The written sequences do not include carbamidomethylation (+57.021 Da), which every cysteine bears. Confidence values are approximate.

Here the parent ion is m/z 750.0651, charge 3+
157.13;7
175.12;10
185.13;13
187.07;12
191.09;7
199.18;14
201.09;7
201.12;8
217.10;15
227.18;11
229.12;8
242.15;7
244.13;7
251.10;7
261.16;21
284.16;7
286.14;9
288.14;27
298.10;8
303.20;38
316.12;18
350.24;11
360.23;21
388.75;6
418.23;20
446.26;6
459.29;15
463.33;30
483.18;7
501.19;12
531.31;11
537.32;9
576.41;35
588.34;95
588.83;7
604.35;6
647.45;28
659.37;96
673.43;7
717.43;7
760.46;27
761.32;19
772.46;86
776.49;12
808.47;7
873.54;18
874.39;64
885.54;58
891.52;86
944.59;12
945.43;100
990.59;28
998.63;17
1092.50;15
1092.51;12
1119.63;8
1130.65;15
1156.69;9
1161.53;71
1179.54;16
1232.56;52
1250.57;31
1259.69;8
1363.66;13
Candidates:
1) DPSSNPYLAFSALLLAGLDGVK - 98%
Precursor mass error: -2.3 ppm; Source protein: Glutamine synthetase (glnA3, A0ABY3Z7X3); Species: Streptomyces rimosus; Precursor neutral mass: 2247.173 Da; Peptide ends: one end was not made by the enzyme
Peaks accounted for: LA-CO internal (157.13); LA internal (185.13); LL-CO internal (199.18); LD-CO internal (201.12); LL internal (227.18); LD internal (229.12); LAG internal (242.15); GLD internal (286.14); y3 (303.20); y4 (418.23); b5-H2O (483.18); b5 (501.19); y5 (531.31); y6 (588.34); y7 (659.37); b7 (761.32); y8 (772.46); b8 (874.39); y9 (885.54); b9 (945.43); y10 (998.63); b10 (1092.50); y12 (1156.69); b11-H2O (1161.53); b11 (1179.54); b12-H2O (1232.56); b12 (1250.57); b13 (1363.66)

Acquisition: Origin (species): Streptomyces rimosus subsp. rimosus. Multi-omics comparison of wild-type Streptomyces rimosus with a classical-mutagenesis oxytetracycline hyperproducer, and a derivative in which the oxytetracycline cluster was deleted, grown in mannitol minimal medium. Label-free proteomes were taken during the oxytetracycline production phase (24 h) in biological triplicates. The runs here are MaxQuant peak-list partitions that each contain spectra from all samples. Sample details: material: cells. Proteins were digested with trypsin. Spectra from Q Exactive HF. Charge deconvolution was applied to those fragments whose charge was readable.